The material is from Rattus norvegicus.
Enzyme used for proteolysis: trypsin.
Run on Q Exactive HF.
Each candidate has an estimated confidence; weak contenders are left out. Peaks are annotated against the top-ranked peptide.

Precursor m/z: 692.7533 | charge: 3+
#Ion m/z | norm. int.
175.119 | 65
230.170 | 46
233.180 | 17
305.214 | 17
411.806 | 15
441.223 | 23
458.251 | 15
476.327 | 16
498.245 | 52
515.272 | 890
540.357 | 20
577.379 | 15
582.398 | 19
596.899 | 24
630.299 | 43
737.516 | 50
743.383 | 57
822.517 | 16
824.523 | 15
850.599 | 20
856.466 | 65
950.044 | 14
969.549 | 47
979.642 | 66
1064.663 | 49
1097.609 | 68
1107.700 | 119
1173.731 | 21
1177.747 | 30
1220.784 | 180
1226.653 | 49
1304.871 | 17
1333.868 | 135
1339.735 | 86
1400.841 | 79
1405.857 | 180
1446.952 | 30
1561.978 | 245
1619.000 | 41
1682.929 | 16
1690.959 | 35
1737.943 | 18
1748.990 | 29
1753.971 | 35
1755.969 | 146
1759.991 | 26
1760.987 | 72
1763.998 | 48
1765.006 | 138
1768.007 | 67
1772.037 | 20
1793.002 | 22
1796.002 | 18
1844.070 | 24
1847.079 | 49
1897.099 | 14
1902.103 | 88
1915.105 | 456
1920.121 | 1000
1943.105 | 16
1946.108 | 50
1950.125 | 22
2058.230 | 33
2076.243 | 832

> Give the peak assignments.
| m/z | ion |
|---|---|
| 175.12 | y1 |
| 458.25 | y3 |
| 515.27 | y4 |
| 630.30 | y5 |
| 743.38 | y6 |
| 856.47 | y7 |
| 969.55 | y8 |
| 1097.61 | y9 |
| 1226.65 | y10 |
| 1339.74 | y11 |
| 737.52 | b1 |
| 850.60 | b2 |
| 979.64 | b3 |
| 1107.70 | b4 |
| 1220.78 | b5 |
| 1333.87 | b6 |
| 1446.95 | b7 |
| 1561.98 | b8 |
| 1619.00 | b9 |
| 441.22 | y3-NH3 |
| 498.25 | y4-NH3 |
| 2076.24 | parent |
| 305.21 | cleaved tag |

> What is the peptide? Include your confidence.
* [+304.2071]-K[+304.2071]LEQLLLDGPWR (99%)

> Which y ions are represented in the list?
y1, y3, y4, y5, y6, y7, y8, y9, y10 and y11.

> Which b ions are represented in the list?
b1, b2, b3, b4, b5, b6, b7, b8 and b9.

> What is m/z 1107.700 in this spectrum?
That's b4 at m/z 1107.700, in other words the first 4 residues (KLEQ), charge 1+.